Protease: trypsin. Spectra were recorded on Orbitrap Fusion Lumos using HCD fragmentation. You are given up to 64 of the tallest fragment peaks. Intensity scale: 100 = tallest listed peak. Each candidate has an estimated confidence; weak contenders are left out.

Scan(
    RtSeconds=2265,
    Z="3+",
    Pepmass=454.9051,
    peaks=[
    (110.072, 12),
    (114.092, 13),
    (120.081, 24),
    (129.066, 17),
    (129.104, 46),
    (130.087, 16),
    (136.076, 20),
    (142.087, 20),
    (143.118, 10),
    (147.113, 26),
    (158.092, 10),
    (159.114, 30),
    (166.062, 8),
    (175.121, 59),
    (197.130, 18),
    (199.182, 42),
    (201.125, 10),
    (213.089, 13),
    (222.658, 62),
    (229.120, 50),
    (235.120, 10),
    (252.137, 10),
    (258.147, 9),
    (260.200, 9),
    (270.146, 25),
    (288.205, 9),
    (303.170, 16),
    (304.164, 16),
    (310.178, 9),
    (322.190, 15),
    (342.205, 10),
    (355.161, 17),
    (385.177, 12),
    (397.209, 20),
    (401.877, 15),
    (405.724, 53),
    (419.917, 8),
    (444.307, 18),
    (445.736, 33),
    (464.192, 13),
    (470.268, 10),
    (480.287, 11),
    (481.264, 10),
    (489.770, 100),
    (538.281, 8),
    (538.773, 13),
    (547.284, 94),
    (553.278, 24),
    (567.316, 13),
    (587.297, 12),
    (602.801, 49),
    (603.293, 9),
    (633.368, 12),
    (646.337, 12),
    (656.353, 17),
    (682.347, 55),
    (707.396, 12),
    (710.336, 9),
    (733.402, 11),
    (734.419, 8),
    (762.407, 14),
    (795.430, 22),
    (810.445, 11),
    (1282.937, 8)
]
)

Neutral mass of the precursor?
Neutral mass = 3 × (m/z − 1.00728) = 1361.693 Da.

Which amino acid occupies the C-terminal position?
That is arginine (R).

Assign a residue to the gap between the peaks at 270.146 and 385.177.
They sit 115.031 apart, and that matches aspartate (D) (residue mass 115.027).

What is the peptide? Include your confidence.
[Formyl]-LQDAPHNDLRR
Confidence: very likely, 90%

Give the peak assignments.
110.072 imm. H; 114.092 a(1); 142.087 b(1); 158.092 y(1)-NH3; 175.121 y(1); 201.125 DL-CO internal; 222.658 y(3)++; 229.120 DL internal; 235.120 PH internal; 252.137 b(2)-H2O; 270.146 b(2); 385.177 b(3); 397.209 y(6)-NH3++; 405.724 y(6)++; 444.307 y(3); 445.736 y(7)-NH3++; 464.192 PHND internal; 489.770 y(8)++; 538.281 y(9)-H2O++; 538.773 y(9)-NH3++; 547.284 y(9)++; 602.801 y(10)-NH3++; 656.353 y(5)-NH3; 810.445 y(6)

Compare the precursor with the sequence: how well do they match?
A theoretical m/z of 454.9006 puts the error at +9.9 ppm.

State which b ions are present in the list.
b1, b2 and b3.

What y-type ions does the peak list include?
y1, y3, y6, y8 and y9.

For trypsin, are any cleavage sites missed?
It contains 1, located after R10.